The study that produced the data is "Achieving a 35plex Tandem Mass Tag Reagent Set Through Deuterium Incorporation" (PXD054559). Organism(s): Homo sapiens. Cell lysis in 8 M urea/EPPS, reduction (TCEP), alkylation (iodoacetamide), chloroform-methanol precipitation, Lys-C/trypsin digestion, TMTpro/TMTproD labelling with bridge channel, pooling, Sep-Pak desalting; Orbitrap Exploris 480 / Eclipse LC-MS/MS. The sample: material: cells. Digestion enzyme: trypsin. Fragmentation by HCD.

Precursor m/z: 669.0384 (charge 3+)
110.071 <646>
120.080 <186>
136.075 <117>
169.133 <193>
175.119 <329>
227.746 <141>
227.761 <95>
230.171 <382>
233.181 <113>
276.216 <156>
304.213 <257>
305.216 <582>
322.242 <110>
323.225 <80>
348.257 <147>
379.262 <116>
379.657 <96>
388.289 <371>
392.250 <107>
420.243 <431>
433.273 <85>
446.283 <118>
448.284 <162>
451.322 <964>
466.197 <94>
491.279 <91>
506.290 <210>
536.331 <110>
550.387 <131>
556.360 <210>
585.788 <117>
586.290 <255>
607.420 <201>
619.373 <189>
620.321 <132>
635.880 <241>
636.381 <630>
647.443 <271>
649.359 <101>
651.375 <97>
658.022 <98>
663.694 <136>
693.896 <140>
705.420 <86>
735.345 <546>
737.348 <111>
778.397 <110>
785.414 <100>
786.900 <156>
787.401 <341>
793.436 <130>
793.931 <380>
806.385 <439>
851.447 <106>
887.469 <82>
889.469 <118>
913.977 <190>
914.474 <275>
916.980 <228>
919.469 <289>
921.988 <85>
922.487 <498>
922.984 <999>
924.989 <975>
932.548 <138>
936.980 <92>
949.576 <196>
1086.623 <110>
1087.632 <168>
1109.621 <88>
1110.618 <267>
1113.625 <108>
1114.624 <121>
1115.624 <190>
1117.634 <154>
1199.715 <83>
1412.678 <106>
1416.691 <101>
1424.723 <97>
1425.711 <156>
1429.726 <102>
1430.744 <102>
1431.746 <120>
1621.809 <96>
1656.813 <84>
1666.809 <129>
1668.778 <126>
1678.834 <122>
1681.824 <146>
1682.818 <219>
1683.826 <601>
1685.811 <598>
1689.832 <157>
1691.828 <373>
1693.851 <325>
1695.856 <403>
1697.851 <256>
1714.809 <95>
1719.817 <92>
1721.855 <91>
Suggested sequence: [TMTpro]-DAEDALHNLDRK[TMTpro] - almost certain, 99%
Mods: a TMTpro tag on the N-terminus and a TMTpro tag on K12 | Formula: C73[13C]14H143N21[15N]4O28 | Mass error: +2.4 ppm | Matched intensity: 26% | Bonds covered: 10 of 11 | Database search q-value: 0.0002 | Protein match: Serine/arginine-rich splicing factor 10 (SRSF10, O75494) | Observed mass: 2004.093 Da
Annotated peaks: 451.32 (y1); 607.42 (y2); 304.21 (y2++); 949.58 (y5); 1086.62 (y6); 1199.72 (y7); 635.88 (y8++); 793.44 (y11++); 420.24 (b1); 491.28 (b2); 620.32 (b3); 735.35 (b4); 806.39 (b5); 919.47 (b6); 585.79 (b8++); 705.42 (y3-NH3); 932.55 (y5-NH3); 392.25 (a1); 110.07 (H immonium); 305.22 (cleaved tag)